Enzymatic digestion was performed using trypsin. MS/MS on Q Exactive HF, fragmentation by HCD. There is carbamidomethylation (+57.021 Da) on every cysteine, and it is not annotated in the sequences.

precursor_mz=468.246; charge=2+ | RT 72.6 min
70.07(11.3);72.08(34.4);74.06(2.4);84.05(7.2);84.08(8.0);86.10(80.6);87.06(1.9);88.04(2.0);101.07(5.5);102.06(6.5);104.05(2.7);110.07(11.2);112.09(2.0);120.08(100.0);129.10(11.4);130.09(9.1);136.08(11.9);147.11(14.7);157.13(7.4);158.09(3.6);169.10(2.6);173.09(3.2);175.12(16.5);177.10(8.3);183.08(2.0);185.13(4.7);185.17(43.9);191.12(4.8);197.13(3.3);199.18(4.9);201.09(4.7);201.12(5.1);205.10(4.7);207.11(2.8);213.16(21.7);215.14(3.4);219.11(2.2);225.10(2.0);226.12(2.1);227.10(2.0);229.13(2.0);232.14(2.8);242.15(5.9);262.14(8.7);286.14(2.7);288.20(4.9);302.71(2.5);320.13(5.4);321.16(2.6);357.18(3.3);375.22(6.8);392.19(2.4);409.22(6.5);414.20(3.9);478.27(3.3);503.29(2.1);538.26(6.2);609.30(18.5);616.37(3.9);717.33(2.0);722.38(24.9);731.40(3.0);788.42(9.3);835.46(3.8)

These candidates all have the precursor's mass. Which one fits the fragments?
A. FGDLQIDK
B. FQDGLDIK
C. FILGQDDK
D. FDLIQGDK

Answer: A
Count of matched b and y ions: 9 for A, 3 for B, 3 for C and 3 for D.

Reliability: 99%
Peaks accounted for: 147.11 -> y1 | 262.14 -> y2 | 375.22 -> y3 | 503.29 -> y4 | 616.37 -> y5 | 731.40 -> y6 | 788.42 -> y7 | 205.10 -> b2 | 320.13 -> b3 | 129.10 -> y1-H2O | 130.09 -> y1-NH3 | 177.10 -> a2 | 242.15 -> internal LQ | 286.14 -> internal GDL | 357.18 -> internal DLQ | 414.20 -> internal GDLQ | 84.05 -> immonium Q-NH3 | 84.08 -> immonium K-NH3 | 86.10 -> immonium L/I | 88.04 -> immonium D | 101.07 -> immonium Q | 120.08 -> immonium F